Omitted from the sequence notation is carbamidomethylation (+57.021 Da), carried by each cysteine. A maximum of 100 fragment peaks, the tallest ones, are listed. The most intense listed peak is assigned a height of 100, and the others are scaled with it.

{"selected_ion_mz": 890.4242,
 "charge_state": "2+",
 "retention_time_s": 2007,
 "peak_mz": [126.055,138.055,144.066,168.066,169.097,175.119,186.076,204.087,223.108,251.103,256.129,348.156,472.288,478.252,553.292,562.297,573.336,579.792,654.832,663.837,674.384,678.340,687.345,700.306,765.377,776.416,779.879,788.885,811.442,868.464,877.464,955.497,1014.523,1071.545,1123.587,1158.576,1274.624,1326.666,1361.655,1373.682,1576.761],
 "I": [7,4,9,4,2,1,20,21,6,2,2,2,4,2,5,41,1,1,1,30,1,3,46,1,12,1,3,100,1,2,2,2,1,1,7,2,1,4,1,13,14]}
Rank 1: no reliable match

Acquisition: This sample is of Homo sapiens origin. Recorded for this sample: strain: OVCAR-3; material: total cell lysate; genotype: COSMC knockout (SimpleCell); medium: RPMI 1640 with 10% fetal calf serum; health: ovarian cancer; extract: VVA lectin weak affinity chromatography Tn-glycopeptide enrichment. The protein sample was treated with trypsin for digestion. The peptide ions were fragmented by HCD; the mass spectrometer was Orbitrap Fusion.